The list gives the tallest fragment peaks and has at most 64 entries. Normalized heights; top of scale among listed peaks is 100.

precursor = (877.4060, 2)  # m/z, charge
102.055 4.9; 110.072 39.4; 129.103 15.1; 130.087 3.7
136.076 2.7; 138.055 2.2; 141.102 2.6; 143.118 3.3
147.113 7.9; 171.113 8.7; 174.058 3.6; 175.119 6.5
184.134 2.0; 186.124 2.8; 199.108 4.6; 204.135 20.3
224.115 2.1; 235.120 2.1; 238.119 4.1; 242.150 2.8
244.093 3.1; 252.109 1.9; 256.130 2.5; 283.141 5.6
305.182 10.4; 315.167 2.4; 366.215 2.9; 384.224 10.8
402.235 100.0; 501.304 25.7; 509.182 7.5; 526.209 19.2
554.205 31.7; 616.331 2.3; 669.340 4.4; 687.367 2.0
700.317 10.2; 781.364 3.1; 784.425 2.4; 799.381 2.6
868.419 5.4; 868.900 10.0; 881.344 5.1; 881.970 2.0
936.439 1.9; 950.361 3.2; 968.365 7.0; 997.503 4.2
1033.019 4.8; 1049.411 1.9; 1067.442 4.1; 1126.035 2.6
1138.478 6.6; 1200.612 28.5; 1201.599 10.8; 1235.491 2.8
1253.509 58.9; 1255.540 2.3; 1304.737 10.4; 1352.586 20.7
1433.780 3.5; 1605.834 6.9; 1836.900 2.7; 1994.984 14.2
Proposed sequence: [+42.0106]-MENHPTESVADVPTGK
Estimated confidence: 99%
Modifications: acetylation on the N-terminus | Elemental formula: C73H116N20O28S | Calculated mass: 1752.7989 Da | Precursor error: -0.8 ppm | Matched intensity: 78% | Cleavages seen: 11 of 15 | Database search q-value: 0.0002 | Protein: Endosomal trafficking protein RME-8, putative (Tb06.2N9.230, Q584Z0) | Position in protein: 1-16 | Protein's organism: Trypanosoma brucei | Order not fixed by the main ion series: E2-N3, P5-E7, S8-V9
Marked peaks: 102.06 [E immonium], 110.07 [H immonium], 129.10 [y1-H2O], 130.09 [y1-NH3], 143.12 [internal-VA-CO], 147.11 [y1], 171.11 [internal-VA], 174.06 [b1], 186.12 [y2-H2O], 199.11 [internal-PT], 204.14 [y2], 224.12 [internal-NH-CO], 235.12 [internal-HP], 238.12 [internal-PTG-H2O], 244.09 [internal-EN], 252.11 [internal-NH], 256.13 [internal-PTG], 305.18 [y3], 384.22 [y4-H2O], 402.24 [y4], 501.30 [y5], 526.21 [a4], 554.21 [b4], 616.33 [y6], 669.34 [y13 2+], 687.37 [y7], 868.90 [prec-NH3 2+], 881.34 [b7], 950.36 [b8-H2O], 1067.44 [b9], 1138.48 [b10], 1200.61 [y12], 1235.49 [b11-H2O], 1253.51 [b11], 1352.59 [b12]

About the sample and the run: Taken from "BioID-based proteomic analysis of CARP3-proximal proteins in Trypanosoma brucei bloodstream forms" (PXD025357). The material is from Trypanosoma brucei. Proteolysis: trypsin. MS used: Q Exactive. Processing: isotope clusters collapsed and converted to charge 1; other peaks left as measured.